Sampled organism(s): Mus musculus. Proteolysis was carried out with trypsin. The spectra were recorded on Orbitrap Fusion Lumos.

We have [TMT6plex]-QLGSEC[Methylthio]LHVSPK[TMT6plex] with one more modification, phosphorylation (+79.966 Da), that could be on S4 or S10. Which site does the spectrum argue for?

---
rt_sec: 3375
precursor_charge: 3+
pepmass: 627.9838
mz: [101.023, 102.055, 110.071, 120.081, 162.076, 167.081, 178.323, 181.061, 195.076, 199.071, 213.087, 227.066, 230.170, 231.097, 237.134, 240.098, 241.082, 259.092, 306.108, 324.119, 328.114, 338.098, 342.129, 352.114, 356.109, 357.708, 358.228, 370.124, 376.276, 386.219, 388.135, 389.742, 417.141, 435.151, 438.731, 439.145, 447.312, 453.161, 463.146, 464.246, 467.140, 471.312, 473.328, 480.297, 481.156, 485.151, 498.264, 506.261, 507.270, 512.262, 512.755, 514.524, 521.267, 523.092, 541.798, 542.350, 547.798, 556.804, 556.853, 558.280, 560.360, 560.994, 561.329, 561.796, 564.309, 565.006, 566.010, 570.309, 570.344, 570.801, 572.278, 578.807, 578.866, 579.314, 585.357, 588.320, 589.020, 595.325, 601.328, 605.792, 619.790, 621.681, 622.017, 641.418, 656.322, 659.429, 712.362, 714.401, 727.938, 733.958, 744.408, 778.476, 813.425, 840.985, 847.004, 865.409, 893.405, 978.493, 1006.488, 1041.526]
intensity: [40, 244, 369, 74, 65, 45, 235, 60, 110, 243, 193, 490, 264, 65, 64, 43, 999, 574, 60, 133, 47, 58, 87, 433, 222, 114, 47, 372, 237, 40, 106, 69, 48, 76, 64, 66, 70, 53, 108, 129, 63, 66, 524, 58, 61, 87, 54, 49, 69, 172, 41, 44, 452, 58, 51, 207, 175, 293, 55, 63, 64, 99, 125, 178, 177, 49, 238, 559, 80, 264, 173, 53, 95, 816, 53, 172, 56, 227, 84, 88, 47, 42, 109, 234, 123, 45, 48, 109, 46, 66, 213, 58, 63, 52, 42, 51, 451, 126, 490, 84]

The site is S10, that is, [TMT6plex]-QLGSEC[Methylthio]LHVS[Phospho]PK[TMT6plex]. Checked against b5 at 744.408, b6 at 893.405 and b7 at 1006.488: S10 fits, no fit for S4.

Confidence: very high
Annotation: 376.276 (y1 +K[TMT6plex]), 473.328 (y2 +P), 438.731 (y5++ +HVS[Phospho]), 358.228 (b1 +[TMT6plex]-Q), 471.312 (b2 +L), 744.408 (b5 +GSE), 893.405 (b6 +C[Methylthio]), 1006.488 (b7 +L), 572.278 (b8++ +H), 542.350 (y3-H3PO4), 641.418 (y4-H3PO4), 778.476 (y5-H3PO4), 389.742 (y5-H3PO4++), 656.322 (b10-H3PO4++), 865.409 (a6), 978.493 (a7), 595.325 (parent-H3PO4+++), 102.055 (imm(E)), 110.071 (imm(H)), 230.170 (intact tag)